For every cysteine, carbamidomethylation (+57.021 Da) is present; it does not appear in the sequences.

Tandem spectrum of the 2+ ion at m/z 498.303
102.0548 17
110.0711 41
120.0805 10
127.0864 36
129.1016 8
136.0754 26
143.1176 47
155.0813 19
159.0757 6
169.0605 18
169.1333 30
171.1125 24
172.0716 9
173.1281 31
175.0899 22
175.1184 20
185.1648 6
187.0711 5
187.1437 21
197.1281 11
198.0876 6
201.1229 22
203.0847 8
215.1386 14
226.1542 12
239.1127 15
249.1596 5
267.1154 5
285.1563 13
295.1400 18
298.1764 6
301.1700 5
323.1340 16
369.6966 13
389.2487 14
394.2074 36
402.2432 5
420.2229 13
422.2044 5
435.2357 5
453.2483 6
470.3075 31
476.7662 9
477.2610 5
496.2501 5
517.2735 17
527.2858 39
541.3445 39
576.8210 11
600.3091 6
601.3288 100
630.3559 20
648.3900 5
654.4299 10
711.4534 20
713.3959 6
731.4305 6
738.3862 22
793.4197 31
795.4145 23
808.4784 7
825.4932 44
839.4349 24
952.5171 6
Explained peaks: y1 +R 175.1184; y4 +PVV 470.3075; y5 +A 541.3445; y6 +L 654.4299; y7 +G 711.4534; y8 +N 825.4932; b2 +AV 171.1125; b3 +N 285.1563; a2 143.1176
Best hit: AVNGLAPVVR
Match confidence: very high, 99%
Molecular formula: C44H78N14O12
Calculated mass: 994.5924 Da
Bond coverage: 6 of 9
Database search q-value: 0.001
Neutral mass: 994.591 Da
Residues the ladder does not order: A1-V2, P7-V9
Probably co-isolated: EGGPVTLTHPDITR (3+), giving b2 187.0711; y3 389.2487; y5 601.3288; y6 738.3862; y7 839.4349; y8 952.5171

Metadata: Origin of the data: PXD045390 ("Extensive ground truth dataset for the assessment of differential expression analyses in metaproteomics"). The digesting enzyme was trypsin. MS2 spectra: HCD, acquired on Orbitrap Exploris 480.